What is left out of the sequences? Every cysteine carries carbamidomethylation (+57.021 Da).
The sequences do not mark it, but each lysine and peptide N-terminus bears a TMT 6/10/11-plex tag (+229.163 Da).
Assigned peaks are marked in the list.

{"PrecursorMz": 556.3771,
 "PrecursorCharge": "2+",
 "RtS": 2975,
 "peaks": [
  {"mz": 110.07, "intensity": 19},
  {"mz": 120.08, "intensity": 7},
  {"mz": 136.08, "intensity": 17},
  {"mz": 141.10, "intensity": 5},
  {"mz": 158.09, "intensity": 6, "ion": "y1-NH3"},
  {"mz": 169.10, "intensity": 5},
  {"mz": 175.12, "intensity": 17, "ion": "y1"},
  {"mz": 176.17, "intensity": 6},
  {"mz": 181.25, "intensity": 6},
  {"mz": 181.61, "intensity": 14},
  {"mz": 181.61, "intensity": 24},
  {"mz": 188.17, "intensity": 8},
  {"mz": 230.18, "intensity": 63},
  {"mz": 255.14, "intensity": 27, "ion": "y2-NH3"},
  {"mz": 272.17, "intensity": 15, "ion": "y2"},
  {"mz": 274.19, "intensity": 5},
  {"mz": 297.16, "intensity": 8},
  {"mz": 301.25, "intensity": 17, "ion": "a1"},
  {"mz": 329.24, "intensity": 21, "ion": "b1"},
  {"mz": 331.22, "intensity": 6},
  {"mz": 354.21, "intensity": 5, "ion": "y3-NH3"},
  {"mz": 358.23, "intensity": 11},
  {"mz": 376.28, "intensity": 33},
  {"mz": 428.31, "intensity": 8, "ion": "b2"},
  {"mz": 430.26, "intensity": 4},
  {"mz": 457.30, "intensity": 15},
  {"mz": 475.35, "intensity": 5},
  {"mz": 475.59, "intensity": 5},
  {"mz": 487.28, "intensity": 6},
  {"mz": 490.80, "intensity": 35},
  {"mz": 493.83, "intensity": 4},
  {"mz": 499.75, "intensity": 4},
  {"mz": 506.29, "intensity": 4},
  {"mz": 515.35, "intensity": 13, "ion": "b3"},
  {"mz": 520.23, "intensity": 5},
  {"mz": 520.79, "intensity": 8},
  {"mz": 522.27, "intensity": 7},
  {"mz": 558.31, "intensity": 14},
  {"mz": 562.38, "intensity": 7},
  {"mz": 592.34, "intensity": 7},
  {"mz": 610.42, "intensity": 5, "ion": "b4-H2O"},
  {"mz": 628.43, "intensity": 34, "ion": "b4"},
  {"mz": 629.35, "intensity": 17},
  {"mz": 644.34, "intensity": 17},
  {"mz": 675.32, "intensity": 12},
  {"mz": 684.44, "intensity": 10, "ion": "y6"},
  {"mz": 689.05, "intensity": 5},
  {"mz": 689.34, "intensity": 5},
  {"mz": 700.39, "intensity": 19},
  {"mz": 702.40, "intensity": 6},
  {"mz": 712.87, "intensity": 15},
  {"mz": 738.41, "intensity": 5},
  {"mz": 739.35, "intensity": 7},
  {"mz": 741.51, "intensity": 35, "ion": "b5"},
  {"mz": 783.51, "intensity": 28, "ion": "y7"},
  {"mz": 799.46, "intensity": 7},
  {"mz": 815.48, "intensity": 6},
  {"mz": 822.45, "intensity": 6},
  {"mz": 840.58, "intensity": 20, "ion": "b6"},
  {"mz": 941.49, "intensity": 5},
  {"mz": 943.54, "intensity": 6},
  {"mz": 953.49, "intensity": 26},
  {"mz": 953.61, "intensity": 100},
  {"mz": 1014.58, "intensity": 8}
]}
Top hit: VVSLIVPR
Estimated probability: 0.99
Calculated monoisotopic mass: 1110.7328 Da; Precursor mass error: +6.2 ppm; Matched intensity: 29%; Bond coverage: 7 of 7; Taxon: Escherichia coli; Observed mass: 1110.740 Da; Order taken from the database: none

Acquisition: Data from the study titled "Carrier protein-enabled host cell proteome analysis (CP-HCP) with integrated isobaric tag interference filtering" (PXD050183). Material from Escherichia coli was analysed. Sample details: strain: DH5-alpha; material: cell lysate digest; medium: LB broth. Digestion enzyme: trypsin. Which instrument and fragmentation? Orbitrap Fusion and HCD.